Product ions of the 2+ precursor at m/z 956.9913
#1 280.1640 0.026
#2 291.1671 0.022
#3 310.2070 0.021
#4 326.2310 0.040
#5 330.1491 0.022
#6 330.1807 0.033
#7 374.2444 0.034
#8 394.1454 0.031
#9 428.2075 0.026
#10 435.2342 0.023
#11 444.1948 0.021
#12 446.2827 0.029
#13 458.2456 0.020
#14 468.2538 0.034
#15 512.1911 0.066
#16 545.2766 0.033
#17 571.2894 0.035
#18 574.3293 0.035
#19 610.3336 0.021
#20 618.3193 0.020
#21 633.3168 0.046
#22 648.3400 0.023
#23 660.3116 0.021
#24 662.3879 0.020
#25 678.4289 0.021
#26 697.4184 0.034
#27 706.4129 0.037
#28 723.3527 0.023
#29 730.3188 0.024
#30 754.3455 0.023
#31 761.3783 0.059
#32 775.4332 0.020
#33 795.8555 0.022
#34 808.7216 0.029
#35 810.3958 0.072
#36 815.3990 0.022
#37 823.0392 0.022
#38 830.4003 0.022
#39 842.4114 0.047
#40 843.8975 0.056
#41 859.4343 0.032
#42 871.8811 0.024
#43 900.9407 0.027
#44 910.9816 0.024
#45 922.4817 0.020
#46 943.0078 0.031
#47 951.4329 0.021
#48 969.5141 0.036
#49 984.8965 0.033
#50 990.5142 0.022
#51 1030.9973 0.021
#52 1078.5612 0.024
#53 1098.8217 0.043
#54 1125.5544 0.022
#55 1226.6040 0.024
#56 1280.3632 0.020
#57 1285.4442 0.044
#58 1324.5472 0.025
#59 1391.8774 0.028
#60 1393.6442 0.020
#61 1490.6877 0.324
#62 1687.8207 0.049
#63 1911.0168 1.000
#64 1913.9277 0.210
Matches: {"LIPVPAN[+0.9840]SYFGFSIDSGK": "75%", "none of these": "25%"}
Neutral mass: 1911.968 Da
Fragment ions:
#1 280.1640 0.026 = unknown
#2 291.1671 0.022 = y(3)
#3 310.2070 0.021 = unknown
#4 326.2310 0.040 = unknown
#5 330.1491 0.022 = unknown
#6 330.1807 0.033 = unknown
#7 374.2444 0.034 = unknown
#8 394.1454 0.031 = unknown
#9 428.2075 0.026 = unknown
#10 435.2342 0.023 = unknown
#11 444.1948 0.021 = unknown
#12 446.2827 0.029 = unknown
#13 458.2456 0.020 = unknown
#14 468.2538 0.034 = unknown
#15 512.1911 0.066 = unknown
#16 545.2766 0.033 = unknown
#17 571.2894 0.035 = unknown
#18 574.3293 0.035 = unknown
#19 610.3336 0.021 = unknown
#20 618.3193 0.020 = unknown
#21 633.3168 0.046 = unknown
#22 648.3400 0.023 = unknown
#23 660.3116 0.021 = unknown
#24 662.3879 0.020 = unknown
#25 678.4289 0.021 = unknown
#26 697.4184 0.034 = unknown
#27 706.4129 0.037 = b(7)
#28 723.3527 0.023 = unknown
#29 730.3188 0.024 = unknown
#30 754.3455 0.023 = unknown
#31 761.3783 0.059 = unknown
#32 775.4332 0.020 = b(8)-H2O
#33 795.8555 0.022 = unknown
#34 808.7216 0.029 = unknown
#35 810.3958 0.072 = y(8)
#36 815.3990 0.022 = unknown
#37 823.0392 0.022 = unknown
#38 830.4003 0.022 = unknown
#39 842.4114 0.047 = unknown
#40 843.8975 0.056 = y(16)++
#41 859.4343 0.032 = unknown
#42 871.8811 0.024 = unknown
#43 900.9407 0.027 = unknown
#44 910.9816 0.024 = unknown
#45 922.4817 0.020 = unknown
#46 943.0078 0.031 = unknown
#47 951.4329 0.021 = unknown
#48 969.5141 0.036 = unknown
#49 984.8965 0.033 = unknown
#50 990.5142 0.022 = unknown
#51 1030.9973 0.021 = unknown
#52 1078.5612 0.024 = unknown
#53 1098.8217 0.043 = unknown
#54 1125.5544 0.022 = unknown
#55 1226.6040 0.024 = unknown
#56 1280.3632 0.020 = unknown
#57 1285.4442 0.044 = unknown
#58 1324.5472 0.025 = unknown
#59 1391.8774 0.028 = unknown
#60 1393.6442 0.020 = y(13)
#61 1490.6877 0.324 = y(14)
#62 1687.8207 0.049 = unknown
#63 1911.0168 1.000 = unknown
#64 1913.9277 0.210 = unknown

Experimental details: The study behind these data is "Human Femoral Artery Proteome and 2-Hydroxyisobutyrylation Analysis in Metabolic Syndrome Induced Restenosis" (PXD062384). Sample source (organism): Homo sapiens. The digestion used trypsin. Mass spectrometer: timsTOF Pro. Fragment m/z values are singly charged equivalents where a charge could be assigned, and as recorded otherwise.